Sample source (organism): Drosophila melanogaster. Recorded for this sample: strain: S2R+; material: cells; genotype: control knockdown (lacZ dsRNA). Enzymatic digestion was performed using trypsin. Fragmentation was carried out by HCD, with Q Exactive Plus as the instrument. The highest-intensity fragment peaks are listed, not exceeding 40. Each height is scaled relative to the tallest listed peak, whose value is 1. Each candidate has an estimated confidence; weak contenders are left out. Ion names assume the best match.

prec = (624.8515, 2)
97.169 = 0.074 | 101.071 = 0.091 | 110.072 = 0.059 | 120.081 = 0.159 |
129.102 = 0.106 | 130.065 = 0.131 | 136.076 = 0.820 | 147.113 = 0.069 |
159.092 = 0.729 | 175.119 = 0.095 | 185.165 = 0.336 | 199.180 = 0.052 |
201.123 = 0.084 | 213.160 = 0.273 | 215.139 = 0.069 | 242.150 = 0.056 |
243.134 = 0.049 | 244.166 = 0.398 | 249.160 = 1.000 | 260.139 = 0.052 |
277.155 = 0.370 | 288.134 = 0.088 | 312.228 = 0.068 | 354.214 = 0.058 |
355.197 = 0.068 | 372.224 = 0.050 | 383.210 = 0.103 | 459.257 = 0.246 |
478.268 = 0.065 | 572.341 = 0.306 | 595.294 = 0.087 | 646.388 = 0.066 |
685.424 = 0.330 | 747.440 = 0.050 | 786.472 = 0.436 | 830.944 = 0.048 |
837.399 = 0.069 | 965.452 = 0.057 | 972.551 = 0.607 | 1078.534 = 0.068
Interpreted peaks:
m/z 147.113: y1
m/z 244.166: y2
m/z 372.224: y3
m/z 459.257: y4
m/z 572.341: y5
m/z 685.424: y6
m/z 786.472: y7
m/z 972.551: y8
m/z 277.155: b2
m/z 129.102: y1-18
m/z 354.214: y3-18
m/z 355.197: y3-17
m/z 478.268: y8-17^2
m/z 249.160: a2
m/z 201.123: int(IS)
m/z 215.139: int(TL)
m/z 260.139: int(WT-28)
m/z 288.134: int(WT)
m/z 101.071: Q immonium
m/z 136.076: Y immonium
m/z 159.092: W immonium
Proposed peptide: YLWTLISQPK [99%]
Molecular formula: C61H93N13O15; Theoretical neutral mass: 1247.6914 Da; Error: -2.4 ppm; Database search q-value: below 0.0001; Measured neutral mass: 1247.688 Da